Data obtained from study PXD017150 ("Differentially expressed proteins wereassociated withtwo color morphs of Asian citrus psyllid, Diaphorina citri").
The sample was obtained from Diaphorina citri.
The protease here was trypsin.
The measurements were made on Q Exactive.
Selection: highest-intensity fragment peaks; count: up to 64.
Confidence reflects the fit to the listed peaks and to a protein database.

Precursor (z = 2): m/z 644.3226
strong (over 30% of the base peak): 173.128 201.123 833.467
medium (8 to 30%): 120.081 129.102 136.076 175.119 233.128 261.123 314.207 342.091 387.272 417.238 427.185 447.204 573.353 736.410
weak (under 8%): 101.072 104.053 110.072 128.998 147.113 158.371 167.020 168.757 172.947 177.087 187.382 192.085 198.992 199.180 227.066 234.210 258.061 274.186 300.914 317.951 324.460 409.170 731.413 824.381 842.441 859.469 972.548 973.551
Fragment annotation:
175.119: y1 +R
274.186: y2 +V
387.272: y3 +L
573.353: y4 +W
736.410: y5 +Y
833.467: y6 +P
417.238: y6²⁺
227.066: b2 +[Gln->pyro-Glu]-QD
342.091: b3 +D
233.128: int(PY-CO)
261.123: int(PY)
447.204: int(PYW)
101.072: Imm-Q
136.076: Imm-Y
Peptide: [Gln->pyro-Glu]-QDDIPYWLVR
P(correct): 99%
Chemical formula: C61H86N14O17 | Calculated monoisotopic mass: 1286.6295 Da | Mass error: +0.9 ppm | Explained intensity: 51% | Bond coverage: 8 of 9 | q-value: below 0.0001